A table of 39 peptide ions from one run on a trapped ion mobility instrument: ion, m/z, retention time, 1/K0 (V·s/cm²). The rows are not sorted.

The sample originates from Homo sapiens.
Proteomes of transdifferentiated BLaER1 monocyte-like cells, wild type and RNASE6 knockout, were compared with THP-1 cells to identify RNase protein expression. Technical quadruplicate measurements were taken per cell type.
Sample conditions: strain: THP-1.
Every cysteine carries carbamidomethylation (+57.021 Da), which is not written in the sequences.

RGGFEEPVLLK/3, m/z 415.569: 41.9 min, 1/K0 0.732
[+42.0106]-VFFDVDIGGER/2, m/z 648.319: 88.2 min, 1/K0 0.910
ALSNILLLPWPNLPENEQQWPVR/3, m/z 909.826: 93.3 min, 1/K0 0.992
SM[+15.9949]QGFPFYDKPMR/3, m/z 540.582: 47.2 min, 1/K0 0.816
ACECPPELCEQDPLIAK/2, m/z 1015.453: 58.5 min, 1/K0 1.135
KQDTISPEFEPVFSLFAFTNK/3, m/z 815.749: 90.5 min, 1/K0 0.928
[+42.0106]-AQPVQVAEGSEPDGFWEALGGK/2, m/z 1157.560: 84.8 min, 1/K0 1.243
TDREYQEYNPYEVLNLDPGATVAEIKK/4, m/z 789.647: 76.6 min, 1/K0 0.964
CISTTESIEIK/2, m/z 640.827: 36.1 min, 1/K0 0.943
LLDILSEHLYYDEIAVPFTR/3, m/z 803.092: 88.6 min, 1/K0 0.940
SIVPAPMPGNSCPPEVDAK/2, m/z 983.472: 55.4 min, 1/K0 1.112
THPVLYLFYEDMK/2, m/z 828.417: 75.2 min, 1/K0 1.067
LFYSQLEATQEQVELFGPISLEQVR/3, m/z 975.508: 90.1 min, 1/K0 1.017
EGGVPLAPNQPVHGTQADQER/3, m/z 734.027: 28.5 min, 1/K0 0.898
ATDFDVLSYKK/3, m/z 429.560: 42.1 min, 1/K0 0.747
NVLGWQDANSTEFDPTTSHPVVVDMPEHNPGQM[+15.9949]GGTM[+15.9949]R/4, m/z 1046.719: 70.1 min, 1/K0 0.987
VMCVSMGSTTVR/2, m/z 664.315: 35.7 min, 1/K0 0.951
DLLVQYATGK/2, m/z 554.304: 52.0 min, 1/K0 0.880
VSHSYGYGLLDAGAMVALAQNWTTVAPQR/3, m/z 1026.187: 95.0 min, 1/K0 1.066
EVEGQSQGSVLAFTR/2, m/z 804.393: 48.4 min, 1/K0 1.037
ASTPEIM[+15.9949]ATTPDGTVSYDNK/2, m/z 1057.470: 53.7 min, 1/K0 1.156
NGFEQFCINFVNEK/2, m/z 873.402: 84.2 min, 1/K0 1.086
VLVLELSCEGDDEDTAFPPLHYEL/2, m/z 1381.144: 89.7 min, 1/K0 1.361
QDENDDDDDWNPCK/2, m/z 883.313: 28.7 min, 1/K0 1.028
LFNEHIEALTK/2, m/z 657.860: 44.3 min, 1/K0 0.977
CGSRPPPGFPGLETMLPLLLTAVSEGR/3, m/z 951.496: 95.2 min, 1/K0 1.007
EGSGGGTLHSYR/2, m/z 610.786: 7.1 min, 1/K0 0.909
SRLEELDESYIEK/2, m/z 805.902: 42.5 min, 1/K0 1.051
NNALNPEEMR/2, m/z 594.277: 23.9 min, 1/K0 0.904
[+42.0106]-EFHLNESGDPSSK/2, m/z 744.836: 34.4 min, 1/K0 0.962
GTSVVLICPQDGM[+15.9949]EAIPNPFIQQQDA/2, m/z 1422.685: 88.0 min, 1/K0 1.455
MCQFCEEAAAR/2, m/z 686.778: 24.2 min, 1/K0 0.959
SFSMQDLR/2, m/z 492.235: 42.0 min, 1/K0 0.826
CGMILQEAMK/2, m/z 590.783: 46.2 min, 1/K0 0.898
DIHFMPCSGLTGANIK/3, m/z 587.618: 65.0 min, 1/K0 0.821
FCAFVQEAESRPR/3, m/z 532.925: 36.2 min, 1/K0 0.846
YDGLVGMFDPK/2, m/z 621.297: 72.0 min, 1/K0 0.916
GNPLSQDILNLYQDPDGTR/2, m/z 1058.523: 80.4 min, 1/K0 1.183
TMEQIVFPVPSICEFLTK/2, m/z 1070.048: 92.2 min, 1/K0 1.216